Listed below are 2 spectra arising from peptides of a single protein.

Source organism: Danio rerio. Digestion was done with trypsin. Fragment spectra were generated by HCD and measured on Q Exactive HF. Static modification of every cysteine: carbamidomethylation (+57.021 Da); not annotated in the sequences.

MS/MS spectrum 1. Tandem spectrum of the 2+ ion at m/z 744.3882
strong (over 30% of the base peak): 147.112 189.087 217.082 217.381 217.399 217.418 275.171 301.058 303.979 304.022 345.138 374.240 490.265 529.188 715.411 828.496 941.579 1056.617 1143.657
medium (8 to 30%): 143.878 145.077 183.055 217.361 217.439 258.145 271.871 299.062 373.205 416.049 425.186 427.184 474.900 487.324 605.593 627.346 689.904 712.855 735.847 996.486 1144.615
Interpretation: SEQSDLINNIVQK
How sure: very high
Peak labels: 828.496 (y7); 715.411 (y6); 217.082 (b2); 374.240 (y3); 189.087 (a2); 1056.617 (y9); 275.171 (y2); 147.112 (y1); 529.188 (b5-H2O); 345.138 (b3); 941.579 (y8); 258.145 (y2-NH3); 487.324 (y4); 627.346 (y11-H2O 2+)

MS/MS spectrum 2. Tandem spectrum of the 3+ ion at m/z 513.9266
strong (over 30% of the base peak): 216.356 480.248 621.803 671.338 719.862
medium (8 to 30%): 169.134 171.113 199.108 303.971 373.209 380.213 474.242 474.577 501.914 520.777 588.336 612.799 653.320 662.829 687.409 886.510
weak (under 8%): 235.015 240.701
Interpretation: TPVSDHSEVSKPEK
How sure: very high
Peak labels: 480.248 (y13 3+); 621.803 (y11 2+); 671.338 (y12 2+); 719.862 (y13 2+); 373.209 (y3); 612.799 (y11-H2O 2+); 171.113 (a2); 199.108 (b2); 687.409 (y6); 588.336 (y5); 662.829 (y12-NH3 2+); 520.777 (y9 2+)

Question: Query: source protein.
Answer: Rp1-like 1b (rp1l1b, E7F542).